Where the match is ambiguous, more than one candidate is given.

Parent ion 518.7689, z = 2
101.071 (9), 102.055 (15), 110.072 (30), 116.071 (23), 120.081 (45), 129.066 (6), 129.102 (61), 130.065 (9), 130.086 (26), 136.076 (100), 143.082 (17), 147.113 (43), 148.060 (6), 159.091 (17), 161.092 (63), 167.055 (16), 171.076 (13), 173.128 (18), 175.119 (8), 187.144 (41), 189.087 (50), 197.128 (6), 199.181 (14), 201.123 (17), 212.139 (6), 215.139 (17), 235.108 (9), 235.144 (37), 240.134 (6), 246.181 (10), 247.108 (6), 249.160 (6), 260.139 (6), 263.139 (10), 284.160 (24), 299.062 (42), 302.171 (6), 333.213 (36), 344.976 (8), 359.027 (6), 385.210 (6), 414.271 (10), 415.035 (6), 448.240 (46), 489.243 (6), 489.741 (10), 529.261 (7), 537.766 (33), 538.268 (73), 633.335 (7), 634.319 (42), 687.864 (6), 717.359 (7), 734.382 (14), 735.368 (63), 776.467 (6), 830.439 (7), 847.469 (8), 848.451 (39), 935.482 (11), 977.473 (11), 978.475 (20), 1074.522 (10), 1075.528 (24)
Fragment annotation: 129.102 = y1-H2O+ | 130.086 = y1-NH3+ | 147.113 = y1+ | 159.091 = imm(W) | 161.092 = a2+ | 171.076 = b2-H2O+ | 189.087 = b2+ | 246.181 = y2+ | 284.160 = b3-H2O+ | 302.171 = b3+ | 333.213 = y3+ | 385.210 = b4-H2O+ | 448.240 = y4+ | 634.319 = y5+ | 717.359 = y6-H2O+ | 735.368 = y6+ | 830.439 = y7-H2O+ | 848.451 = y7+ | 935.482 = y8+
Top candidate: TSLTWN[+0.9840]SVK
Estimated confidence: very high, 99%
Mods: deamidation on N6
From protein: Lactotransferrin (LTF, P02788)
Position in protein: 465-473
Stretches of unproven order: none

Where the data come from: The biological source of the sample is Homo sapiens. Recorded for this sample: material: ejaculated spermatozoa. Frag. method: HCD.